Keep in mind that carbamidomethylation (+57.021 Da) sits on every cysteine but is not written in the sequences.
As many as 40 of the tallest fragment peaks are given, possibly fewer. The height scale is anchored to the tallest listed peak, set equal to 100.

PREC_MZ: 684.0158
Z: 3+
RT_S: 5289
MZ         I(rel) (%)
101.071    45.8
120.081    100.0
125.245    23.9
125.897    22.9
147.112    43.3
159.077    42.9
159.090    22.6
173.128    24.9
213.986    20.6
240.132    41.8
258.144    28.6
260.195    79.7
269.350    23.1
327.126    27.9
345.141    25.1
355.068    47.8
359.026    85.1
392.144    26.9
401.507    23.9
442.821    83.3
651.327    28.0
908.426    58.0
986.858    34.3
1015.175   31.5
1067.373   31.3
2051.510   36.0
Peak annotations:
| m/z | ion |
|---|---|
| 101.071 | immonium Q |
| 120.081 | immonium F |
| 147.112 | y1 |
| 159.077 | b2 |
| 240.132 | b3-H2O |
| 258.144 | b3 |
| 260.195 | y2 |
| 327.126 | DQT-H2O internal |
| 345.141 | DQT internal |
| 392.144 | FED internal |
| 651.327 | y5 |
| 908.426 | y8 |
Best hit: GTVLDQTVQSIDAAFEDLK
Posterior probability: 0.90
Lower-ranked matches: -
Mods: none
Monoisotopic mass: 2049.0266 Da
Error: -0.5 ppm
Share of listed intensity explained: 52%
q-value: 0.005
Order not shown by the fragments: G1-T2, L4-I11, D12-A14, F15-D17

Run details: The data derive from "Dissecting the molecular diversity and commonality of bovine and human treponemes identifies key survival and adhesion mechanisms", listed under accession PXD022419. Proteins were subjected to digestion with trypsin. Which instrument? Q Exactive.